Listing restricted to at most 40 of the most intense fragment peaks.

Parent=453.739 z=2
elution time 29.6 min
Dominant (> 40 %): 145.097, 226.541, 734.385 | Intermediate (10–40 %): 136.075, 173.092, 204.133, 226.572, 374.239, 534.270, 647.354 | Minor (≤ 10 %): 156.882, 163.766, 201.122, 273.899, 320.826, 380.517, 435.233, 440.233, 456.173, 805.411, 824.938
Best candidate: TASLC(cam)GLGK
Estimated probability: 99%
Modified residues: carbamidomethylation on C5
Share of listed intensity explained: 62%
Bonds covered: 5 of 8
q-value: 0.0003
Precursor neutral mass: 905.463 Da
Order not shown by the fragments: T1-A2, G6-L7, G8-K9
Fragment ions: y2 204.133, y4 374.239, y5 534.270, y6 647.354, y7 734.385, b2 173.092, a2 145.097, int SL 201.122

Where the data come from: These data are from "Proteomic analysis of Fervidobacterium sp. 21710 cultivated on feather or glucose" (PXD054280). Sample conditions: organism: Fervidobacterium sp; strain: DSM 21710; genome: CP126500. Proteolysis: trypsin. The peptides were measured on Orbitrap Exploris 480.